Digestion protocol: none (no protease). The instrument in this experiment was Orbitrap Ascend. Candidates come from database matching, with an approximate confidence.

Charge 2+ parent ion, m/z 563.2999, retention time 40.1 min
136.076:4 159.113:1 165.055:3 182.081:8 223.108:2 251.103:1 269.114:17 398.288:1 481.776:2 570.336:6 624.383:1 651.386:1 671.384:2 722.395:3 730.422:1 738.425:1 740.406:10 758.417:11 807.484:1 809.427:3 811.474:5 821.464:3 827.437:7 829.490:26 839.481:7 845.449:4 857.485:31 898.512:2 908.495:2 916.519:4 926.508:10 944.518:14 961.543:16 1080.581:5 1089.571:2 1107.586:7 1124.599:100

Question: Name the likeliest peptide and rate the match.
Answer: RKIGDTSVSY
ID confidence: 99%

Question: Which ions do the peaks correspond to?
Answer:
857.485 b8
829.490 a8
269.114 y2
944.518 b9
758.417 b7
926.508 b9-18
740.406 b7-18
182.081 y1
839.481 b8-18
570.336 b5
916.519 a9
136.076 imm(Y)
671.384 b6
251.103 y2-18
398.288 b3
730.422 a7

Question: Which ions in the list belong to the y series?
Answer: y1 and y2.

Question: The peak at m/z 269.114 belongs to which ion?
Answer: The signal at m/z 269.114 corresponds to y2, namely the last 2 residues (SY), charge 1+.

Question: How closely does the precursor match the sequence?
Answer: The calculated m/z equals 563.2986; accordingly, the error equals +2.4 ppm.